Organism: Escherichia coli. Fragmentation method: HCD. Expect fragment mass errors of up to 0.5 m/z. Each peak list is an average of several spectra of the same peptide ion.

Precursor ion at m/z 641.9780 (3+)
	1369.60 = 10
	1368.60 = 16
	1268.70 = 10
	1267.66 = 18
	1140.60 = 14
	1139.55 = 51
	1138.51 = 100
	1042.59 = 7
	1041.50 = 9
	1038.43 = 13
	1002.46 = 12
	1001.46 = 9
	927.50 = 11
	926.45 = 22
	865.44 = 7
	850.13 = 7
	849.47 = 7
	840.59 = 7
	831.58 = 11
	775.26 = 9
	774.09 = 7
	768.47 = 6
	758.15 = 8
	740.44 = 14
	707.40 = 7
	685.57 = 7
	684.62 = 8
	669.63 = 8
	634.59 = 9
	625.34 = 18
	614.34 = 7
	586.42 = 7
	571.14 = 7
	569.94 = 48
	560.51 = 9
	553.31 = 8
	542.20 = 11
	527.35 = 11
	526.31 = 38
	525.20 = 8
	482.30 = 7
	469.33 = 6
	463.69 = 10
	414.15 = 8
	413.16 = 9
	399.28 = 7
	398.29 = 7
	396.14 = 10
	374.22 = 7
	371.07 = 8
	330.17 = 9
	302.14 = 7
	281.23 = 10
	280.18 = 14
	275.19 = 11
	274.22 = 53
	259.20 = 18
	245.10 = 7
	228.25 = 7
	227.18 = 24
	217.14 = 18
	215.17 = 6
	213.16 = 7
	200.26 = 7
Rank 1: LLSGNATEPDWVDHDVR, probability 0.98
PTMs: none
Molecular formula: C83H126N24O29
Theoretical neutral mass: 1922.9123 Da
From protein: DNA-binding transcriptional repressor RacR (racR, P76062)
Species: Escherichia coli
Peak identities: {"b2": 227.18, "y2": 274.22, "y7^2": 463.69, "y4": 526.31, "y4 13C": 527.35, "y9^2": 569.94, "y10-H2O^2": 625.34, "y10^2": 634.59, "y6": 740.44, "y15^2": 849.47, "b9-H2O": 865.44, "y7": 926.45, "y7 13C": 927.50, "y8": 1041.50, "y8 13C": 1042.59, "y9": 1138.51, "y9 13C": 1139.55, "y10": 1267.66, "y10 13C": 1268.70, "y11": 1368.60, "y11 13C": 1369.60}